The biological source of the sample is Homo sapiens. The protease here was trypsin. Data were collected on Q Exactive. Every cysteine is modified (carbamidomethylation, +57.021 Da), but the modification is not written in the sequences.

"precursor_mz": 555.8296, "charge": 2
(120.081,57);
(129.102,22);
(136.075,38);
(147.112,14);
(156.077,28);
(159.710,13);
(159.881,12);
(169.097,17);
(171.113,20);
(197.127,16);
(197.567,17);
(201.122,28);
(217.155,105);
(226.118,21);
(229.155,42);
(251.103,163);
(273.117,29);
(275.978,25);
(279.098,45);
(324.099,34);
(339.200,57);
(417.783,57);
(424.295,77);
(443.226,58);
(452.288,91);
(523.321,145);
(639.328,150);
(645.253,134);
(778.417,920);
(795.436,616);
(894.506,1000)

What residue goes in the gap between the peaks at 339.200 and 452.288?
The difference is 113.088, which corresponds to leucine or isoleucine (L/I), residue mass 113.084.

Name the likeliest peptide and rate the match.
LGPALATGNVVV [high]

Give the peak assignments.
b10 = 894.506; b9-NH3 = 778.417; b9 = 795.436; b6 = 523.321; y2 = 217.155; b5 = 452.288; a5 = 424.295; b4 = 339.200; int TGN = 273.117; int GPA = 226.118; b2 = 171.113; int PA = 169.097

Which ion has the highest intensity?
The signal at m/z 894.506 corresponds to b10, namely the first 10 residues (LGPALATGNV), charge 1+.

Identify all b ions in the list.
b2, b4, b5, b6, b9 and b10.

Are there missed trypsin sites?
Missed cleavages: none.